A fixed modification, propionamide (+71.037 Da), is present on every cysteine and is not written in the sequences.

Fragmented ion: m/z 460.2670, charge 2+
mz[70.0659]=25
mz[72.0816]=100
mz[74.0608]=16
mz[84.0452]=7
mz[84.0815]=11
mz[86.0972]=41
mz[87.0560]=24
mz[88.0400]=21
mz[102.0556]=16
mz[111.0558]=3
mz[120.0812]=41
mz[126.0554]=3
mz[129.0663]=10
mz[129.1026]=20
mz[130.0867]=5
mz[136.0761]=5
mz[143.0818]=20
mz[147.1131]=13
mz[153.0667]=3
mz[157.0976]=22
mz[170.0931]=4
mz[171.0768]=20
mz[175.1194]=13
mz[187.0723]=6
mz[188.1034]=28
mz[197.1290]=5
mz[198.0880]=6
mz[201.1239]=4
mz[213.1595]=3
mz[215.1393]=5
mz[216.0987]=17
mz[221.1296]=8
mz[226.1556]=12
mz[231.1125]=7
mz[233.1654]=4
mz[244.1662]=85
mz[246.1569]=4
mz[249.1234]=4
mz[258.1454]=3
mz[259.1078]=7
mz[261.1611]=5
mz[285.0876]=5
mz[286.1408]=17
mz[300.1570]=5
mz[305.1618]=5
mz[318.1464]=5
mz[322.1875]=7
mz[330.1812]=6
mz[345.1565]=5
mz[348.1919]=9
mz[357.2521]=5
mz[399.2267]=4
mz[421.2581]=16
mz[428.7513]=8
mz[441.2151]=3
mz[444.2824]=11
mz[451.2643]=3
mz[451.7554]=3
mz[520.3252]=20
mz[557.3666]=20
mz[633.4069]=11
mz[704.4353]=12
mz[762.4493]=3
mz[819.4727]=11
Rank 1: SQALYIPK, 0.98
Modifications: none
Elemental formula: C43H70N10O12
Calculated mass: 918.5175 Da
Precursor mass error: +2.2 ppm
Measured neutral mass: 918.519 Da
Fragment assignments:
| m/z | ion |
|---|---|
| 244.1662 | y2 |
| 86.0972 | immonium L/I |
| 188.1034 | a2 |
| 70.0659 | immonium P |
| 129.1026 | y1-18 |
| 216.0987 | b2 |
| 147.1131 | y1 |
| 704.4353 | y6 |
| 226.1556 | y2-18 |
| 84.0815 | immonium K-17 |
| 348.1919 | int ALY |
| 84.0452 | immonium Q-17 |
| 198.0880 | b2-18 |
| 357.2521 | y3 |
| 136.0761 | immonium Y |
| 130.0867 | y1-17 |
| 451.2643 | precursor-18^2 |
| 451.7554 | precursor-17^2 |

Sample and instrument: This sample is of Homo sapiens origin. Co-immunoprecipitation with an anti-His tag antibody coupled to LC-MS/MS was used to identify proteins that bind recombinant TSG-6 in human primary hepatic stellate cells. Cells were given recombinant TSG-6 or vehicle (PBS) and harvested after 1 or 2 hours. Conditions of this sample: material: primary hepatic stellate cells; treatment: vehicle (PBS); time: 1 h; extract: anti-His tag co-immunoprecipitation. Digested with trypsin. Instrument: Orbitrap Fusion, HCD.